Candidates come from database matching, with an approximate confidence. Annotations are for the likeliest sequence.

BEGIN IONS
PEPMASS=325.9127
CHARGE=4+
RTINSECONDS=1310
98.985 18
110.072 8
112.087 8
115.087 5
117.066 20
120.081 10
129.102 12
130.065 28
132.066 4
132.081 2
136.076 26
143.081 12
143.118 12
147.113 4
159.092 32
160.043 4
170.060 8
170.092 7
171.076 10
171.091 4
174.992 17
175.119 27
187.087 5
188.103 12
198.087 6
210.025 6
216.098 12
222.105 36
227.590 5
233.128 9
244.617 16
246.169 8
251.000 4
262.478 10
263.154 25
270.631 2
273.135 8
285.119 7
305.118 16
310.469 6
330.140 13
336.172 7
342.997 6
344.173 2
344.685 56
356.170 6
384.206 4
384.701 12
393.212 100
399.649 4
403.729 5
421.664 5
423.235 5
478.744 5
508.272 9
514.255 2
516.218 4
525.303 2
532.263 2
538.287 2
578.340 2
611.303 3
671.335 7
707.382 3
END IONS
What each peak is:
y1	175.119
y4	525.303
y4 2+	263.154
y5 2+	344.685
y6 2+	393.212
y6 3+	262.478
b2	216.098
b3	330.140
b4	516.218
y4-NH3	508.272
y5-NH3	671.335
y5-NH3 2+	336.172
y6-NH3 2+	384.701
b2-H2O	198.087
a1	117.066
a2	188.103
internal-YGHR	514.255
internal-PYGHR	611.303
immonium H	110.072
immonium R-NH3	112.087
immonium Y	136.076
immonium W	159.092
Suggested sequence: [Carbamidomethyl]-SANWPYGHRR (0.75)
Measured neutral mass: 1299.622 Da

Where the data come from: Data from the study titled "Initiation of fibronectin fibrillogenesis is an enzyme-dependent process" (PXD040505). Derived from Homo sapiens. Protein digestion was performed with trypsin. The data were collected using HCD fragmentation.